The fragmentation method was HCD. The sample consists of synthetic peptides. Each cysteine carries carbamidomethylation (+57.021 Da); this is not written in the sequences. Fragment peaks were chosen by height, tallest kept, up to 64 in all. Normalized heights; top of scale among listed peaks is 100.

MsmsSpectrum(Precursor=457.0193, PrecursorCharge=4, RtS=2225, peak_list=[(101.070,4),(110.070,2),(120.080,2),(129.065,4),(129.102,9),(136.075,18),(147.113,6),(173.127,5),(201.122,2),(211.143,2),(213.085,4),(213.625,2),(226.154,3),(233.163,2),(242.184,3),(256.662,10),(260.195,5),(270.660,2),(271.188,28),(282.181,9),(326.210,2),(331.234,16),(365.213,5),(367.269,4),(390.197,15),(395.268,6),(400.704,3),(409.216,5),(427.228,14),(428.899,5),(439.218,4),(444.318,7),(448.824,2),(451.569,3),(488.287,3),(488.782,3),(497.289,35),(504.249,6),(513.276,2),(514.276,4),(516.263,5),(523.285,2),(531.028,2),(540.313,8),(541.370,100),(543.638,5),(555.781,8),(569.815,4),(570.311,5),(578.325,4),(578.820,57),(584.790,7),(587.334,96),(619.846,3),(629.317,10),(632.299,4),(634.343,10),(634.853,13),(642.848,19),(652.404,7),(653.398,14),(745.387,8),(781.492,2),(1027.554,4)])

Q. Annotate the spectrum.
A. {"147.11": "y1", "260.20": "y2", "331.23": "y3", "444.32": "y4", "541.37": "y5", "271.19": "y5^2", "226.15": "b2", "427.23": "b4", "540.31": "b5", "270.66": "b5^2", "653.40": "b6", "781.49": "b7", "497.29": "b9^2", "578.82": "b10^2", "642.85": "b11^2", "428.90": "b11^3", "129.10": "y1-H2O", "242.18": "y2-H2O", "652.40": "y6-NH3", "514.28": "y9-NH3^2", "578.33": "y10-NH3^2", "409.22": "b4-H2O", "523.29": "b5-NH3", "488.29": "b9-H2O^2", "569.82": "b10-H2O^2", "570.31": "b10-NH3^2", "173.13": "SI-CO internal", "201.12": "SI internal", "211.14": "PL internal", "213.09": "PD internal", "282.18": "PLA internal", "395.27": "PLAI internal", "101.07": "Imm-Q", "136.08": "Imm-Y"}

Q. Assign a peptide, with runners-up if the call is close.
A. KPNSILKPDYQPLAIK 0.99